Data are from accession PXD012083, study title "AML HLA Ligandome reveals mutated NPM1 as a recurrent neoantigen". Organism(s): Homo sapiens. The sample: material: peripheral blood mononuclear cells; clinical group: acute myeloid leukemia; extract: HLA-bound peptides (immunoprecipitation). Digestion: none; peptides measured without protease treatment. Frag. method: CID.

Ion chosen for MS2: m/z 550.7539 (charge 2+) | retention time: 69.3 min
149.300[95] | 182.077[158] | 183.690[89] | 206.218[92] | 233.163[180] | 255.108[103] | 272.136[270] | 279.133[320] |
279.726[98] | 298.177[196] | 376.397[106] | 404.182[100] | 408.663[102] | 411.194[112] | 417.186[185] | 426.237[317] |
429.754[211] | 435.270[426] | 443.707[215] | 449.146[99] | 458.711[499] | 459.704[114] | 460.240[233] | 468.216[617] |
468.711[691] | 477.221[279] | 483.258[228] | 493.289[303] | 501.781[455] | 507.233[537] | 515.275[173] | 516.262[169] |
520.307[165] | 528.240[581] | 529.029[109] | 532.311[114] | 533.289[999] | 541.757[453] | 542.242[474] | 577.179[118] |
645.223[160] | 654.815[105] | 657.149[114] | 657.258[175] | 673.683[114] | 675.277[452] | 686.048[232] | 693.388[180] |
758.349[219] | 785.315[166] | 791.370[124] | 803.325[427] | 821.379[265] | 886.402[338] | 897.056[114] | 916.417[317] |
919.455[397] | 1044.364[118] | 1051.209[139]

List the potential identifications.
SPLQEEHNF [confident]

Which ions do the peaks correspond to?
b3: 298.18
b7(2+): 411.19
y3: 417.19
b4: 426.24
y7(2+): 458.71
b8-17(2+): 459.70
b8(2+): 468.22
y8(2+): 507.23
p-18(2+): 541.76
p-17(2+): 542.24
y5-18: 657.26
y5: 675.28
y6-18: 785.32
y6: 803.33
b7: 821.38
y7: 916.42

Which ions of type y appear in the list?
y3, y5, y6, y7 and y8.

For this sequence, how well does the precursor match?
The expected m/z is 550.7540, making the error -0.2 ppm.

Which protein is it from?
Nuclear receptor coactivator 4 (NCOA4, Q13772), residues 572 to 580.